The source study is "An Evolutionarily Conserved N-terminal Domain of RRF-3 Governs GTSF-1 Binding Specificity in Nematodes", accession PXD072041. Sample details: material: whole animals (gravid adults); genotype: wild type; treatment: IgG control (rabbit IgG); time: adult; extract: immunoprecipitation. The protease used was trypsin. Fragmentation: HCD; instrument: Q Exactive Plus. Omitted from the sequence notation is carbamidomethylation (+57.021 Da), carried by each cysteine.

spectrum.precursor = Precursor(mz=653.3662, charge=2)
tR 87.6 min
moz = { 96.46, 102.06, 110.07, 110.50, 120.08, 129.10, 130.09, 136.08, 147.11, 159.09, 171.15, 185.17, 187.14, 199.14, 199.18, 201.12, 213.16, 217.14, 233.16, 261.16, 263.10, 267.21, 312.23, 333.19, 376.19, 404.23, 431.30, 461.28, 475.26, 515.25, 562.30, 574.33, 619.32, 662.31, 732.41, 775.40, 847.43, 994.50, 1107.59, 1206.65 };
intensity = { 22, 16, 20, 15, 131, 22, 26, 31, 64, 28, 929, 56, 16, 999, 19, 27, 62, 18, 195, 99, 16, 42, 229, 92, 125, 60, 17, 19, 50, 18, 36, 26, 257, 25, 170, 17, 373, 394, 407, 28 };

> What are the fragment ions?
immonium F 120.08, y1-H2O+ 129.10, y1-NH3+ 130.09, y1+ 147.11, immonium W 159.09, a2+ 171.15, VL-CO internal 185.17, b2+ 199.14, VL internal 213.16, LF-CO internal 233.16, LF internal 261.16, FD internal 263.10, b3+ 312.23, y2+ 333.19, LFD internal 376.19, y3+ 404.23, y5+ 562.30, y6+ 619.32, y7+ 732.41, y8+ 847.43, y9+ 994.50, y10+ 1107.59, y11+ 1206.65

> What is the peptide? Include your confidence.
VVLFDIGSAAWK [confident, 99%]

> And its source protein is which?
Glycogen [starch] synthase (WBGene00111229, A0A454XLE8, Pristionchus pacificus), residues 136 to 147.